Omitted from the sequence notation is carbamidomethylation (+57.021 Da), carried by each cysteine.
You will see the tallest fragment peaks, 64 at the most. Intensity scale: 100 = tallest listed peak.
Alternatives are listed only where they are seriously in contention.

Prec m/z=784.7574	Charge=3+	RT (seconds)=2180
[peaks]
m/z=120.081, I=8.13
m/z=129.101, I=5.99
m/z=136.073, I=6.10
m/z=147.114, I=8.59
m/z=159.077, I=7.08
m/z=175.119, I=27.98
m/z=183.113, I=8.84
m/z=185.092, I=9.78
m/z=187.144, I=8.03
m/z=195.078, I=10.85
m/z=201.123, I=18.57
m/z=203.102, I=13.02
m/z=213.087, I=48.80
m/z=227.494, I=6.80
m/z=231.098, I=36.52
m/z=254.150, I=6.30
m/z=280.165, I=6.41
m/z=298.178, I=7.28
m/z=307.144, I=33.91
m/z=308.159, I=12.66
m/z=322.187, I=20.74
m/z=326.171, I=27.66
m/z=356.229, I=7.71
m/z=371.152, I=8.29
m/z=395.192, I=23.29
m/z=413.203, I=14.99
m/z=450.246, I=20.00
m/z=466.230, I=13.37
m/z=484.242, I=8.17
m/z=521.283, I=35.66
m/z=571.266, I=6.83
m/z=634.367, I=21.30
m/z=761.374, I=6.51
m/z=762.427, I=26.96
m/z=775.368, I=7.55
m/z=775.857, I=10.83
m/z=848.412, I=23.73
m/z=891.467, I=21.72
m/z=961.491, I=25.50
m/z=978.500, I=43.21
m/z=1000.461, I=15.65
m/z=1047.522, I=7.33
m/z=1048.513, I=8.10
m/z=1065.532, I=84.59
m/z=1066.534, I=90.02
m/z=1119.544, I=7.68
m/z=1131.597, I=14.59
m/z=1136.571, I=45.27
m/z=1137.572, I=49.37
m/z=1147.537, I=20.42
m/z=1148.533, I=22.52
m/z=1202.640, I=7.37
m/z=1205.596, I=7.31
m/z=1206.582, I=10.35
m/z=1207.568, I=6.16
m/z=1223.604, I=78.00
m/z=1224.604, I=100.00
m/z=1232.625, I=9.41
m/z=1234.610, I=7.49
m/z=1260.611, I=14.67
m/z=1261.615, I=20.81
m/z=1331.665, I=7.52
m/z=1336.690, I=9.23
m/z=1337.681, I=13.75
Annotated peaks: 175.12: y1 +R, 761.37: y6, 848.41: y7 +S, 961.49: y8 +L, 1131.60: y10 +GI, 1202.64: y11 +A, 1331.67: y12 +E, 356.23: b3 +QKV, 254.15: b5-NH3^2, 634.37: b6-H2O, 762.43: b7-H2O
Best match: QKVPAQQLQEAGILSTEEVQR
Confidence: strong
Alternatives: n/a
Modified residues: none | Theoretical neutral mass: 2351.2445 Da | Precursor mass error: +2.5 ppm | Share of listed intensity explained: 13% | From protein: Plectin (PLEC, A0A3Q1MRS3) | Measured neutral mass: 2351.250 Da
Another precursor seems to contribute: ETISASSEQLAQFR (2+, m/z 783.89): 231.10: b2, 322.19: y2, 450.25: y3, 521.28: y4, 891.47: y7, 978.50: y8, 1065.53: y9, 1136.57: y10, 1223.60: y11, 1336.69: y12

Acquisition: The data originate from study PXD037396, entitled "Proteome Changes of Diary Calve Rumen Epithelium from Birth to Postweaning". The sample comes from Bos taurus. The study follows how the rumen epithelium of dairy calves changes in protein make-up from birth to after weaning. Male Holstein calves were sampled at day 0, 30, 60 and 90 of age, five per age. Their rumen epithelium was profiled by label-free shotgun proteomics. Conditions of this sample: strain: Holstein; material: rumen epithelium. The digesting enzyme was trypsin. Fragmentation: HCD; instrument: Q Exactive HF.